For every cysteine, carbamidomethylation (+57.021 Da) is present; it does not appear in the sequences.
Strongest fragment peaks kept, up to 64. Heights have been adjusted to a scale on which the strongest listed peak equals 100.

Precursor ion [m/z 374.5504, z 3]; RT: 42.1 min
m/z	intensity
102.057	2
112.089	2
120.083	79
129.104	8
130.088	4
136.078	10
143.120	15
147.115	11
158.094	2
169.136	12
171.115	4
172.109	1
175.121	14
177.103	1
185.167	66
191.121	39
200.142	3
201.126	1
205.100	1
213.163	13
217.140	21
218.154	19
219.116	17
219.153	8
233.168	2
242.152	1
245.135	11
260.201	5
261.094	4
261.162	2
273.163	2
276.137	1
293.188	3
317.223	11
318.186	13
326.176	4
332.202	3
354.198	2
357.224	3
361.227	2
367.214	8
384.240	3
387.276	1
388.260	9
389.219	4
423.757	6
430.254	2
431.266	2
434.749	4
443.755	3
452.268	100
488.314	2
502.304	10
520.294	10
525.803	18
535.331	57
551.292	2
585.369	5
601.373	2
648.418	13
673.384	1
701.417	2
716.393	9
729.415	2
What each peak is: 175.121 (y1+) | 520.294 (y4+) | 367.214 (y6++) | 423.757 (y7++) | 452.268 (y8++) | 525.803 (y9++) | 219.116 (b2+) | 276.137 (b3+) | 389.219 (b4+) | 158.094 (y1-NH3+) | 716.393 (y6-NH3+) | 443.755 (y8-NH3++) | 191.121 (a2+) | 361.227 (a4+) | 143.120 (internal GI-CO) | 171.115 (internal GI) | 177.103 (internal FG-CO) | 205.100 (internal FG) | 318.186 (internal FGI) | 384.240 (internal GIGR) | 112.089 (immonium R-NH3) | 120.083 (immonium F)
Top hit: AFGIGRPTFR (firm, 99%)
PTMs: none | Explained intensity: 51% | Backbone bonds with an ion: 6 of 9 | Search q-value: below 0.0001 | Organism: Carnobacterium divergens | Order taken from the database: G5-R6, P7-F9

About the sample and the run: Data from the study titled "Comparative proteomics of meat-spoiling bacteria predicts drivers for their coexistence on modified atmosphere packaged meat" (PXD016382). Cleaved with trypsin. Which instrument and fragmentation? Q Exactive HF-X and HCD.